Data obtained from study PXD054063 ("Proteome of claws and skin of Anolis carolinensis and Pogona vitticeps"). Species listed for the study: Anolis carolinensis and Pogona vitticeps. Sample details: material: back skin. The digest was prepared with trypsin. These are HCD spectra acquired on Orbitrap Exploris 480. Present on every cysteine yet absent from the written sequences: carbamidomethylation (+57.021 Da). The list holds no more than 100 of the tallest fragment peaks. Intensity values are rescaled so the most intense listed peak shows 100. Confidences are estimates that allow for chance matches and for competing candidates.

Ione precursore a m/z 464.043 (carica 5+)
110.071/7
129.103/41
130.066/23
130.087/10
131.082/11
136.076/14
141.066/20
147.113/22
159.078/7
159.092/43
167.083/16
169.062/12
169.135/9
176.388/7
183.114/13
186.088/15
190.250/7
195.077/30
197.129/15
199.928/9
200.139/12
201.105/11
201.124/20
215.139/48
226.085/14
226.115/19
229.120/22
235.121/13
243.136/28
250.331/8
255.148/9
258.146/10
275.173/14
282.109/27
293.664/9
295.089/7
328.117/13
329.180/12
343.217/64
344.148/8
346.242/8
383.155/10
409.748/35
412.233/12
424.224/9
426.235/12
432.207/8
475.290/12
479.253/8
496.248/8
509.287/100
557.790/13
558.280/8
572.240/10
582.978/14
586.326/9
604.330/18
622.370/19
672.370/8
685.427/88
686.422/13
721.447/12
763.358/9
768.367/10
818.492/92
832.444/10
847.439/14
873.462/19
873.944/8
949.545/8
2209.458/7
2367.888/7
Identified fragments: immonium H = 110.07; y1-H2O+ = 129.10; y1-NH3+ = 130.09; immonium Y = 136.08; y1+ = 147.11; immonium W = 159.09; b2-NH3+ = 169.06; b2+ = 186.09; y5-H2O++ = 293.66; y3+ = 346.24; y7++ = 424.22; y4+ = 475.29; y5-H2O+ = 586.33; y5+ = 604.33; y7+ = 847.44; y14++ = 873.46
Best hit: ANSANISHRLYIEGWEEAKK
Confidence: strong
Modified residues: none
Explained intensity: 20%
Protein match: Nebulin isoform X1 (NEB, A0ABM5F1Q5)